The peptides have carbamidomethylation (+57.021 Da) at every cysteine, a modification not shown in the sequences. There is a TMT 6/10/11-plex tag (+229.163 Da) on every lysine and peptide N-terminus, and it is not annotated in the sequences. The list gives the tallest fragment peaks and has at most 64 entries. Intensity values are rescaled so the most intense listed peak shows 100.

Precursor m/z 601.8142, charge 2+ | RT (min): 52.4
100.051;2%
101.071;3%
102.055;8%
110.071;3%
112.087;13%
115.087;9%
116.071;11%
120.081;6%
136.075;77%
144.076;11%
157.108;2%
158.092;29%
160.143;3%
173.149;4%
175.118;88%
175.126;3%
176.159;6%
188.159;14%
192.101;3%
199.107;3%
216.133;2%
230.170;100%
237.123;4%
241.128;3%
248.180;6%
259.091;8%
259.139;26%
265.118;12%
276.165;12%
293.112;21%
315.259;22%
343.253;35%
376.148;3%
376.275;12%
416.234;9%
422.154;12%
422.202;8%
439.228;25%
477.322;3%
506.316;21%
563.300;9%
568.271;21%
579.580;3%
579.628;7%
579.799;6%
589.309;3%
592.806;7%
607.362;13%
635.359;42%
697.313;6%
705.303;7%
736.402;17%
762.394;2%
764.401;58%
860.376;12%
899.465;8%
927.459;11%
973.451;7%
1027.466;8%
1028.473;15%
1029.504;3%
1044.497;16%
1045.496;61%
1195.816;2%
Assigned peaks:
175.118  y1 +R
276.165  y2 +T
439.228  y3 +Y
568.271  y4 +E
697.313  y5 +E
860.376  y6 +Y
343.253  b1 +L
506.316  b2 +Y
635.359  b3 +E
764.401  b4 +E
927.459  b5 +Y
157.108  y1-H2O
158.092  y1-NH3
259.139  y2-NH3
422.202  y3-NH3
315.259  a1
607.362  a3
736.402  a4
899.465  a5
592.806  precursor-H2O 2+
237.123  internal YT-CO
259.091  internal EE
265.118  internal YT
293.112  internal YE
422.154  internal YEE
102.055  Imm-E
112.087  Imm-R-NH3
136.075  Imm-Y
230.170  cleaved tag
Assignment: LYEEYTR - confident
Mods: only the fixed ones
Elemental formula: C52[13C]4H84N11[15N]O17
Error: -3.6 ppm
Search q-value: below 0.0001
Observed mass: 1201.614 Da

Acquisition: organism=Mus musculus. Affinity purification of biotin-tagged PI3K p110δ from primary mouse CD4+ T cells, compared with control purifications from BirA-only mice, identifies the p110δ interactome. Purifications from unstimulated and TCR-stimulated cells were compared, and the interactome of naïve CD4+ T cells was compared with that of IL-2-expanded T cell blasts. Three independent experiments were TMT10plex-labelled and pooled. The protein sample was treated with trypsin for digestion. Which instrument and fragmentation? Q Exactive Plus and HCD.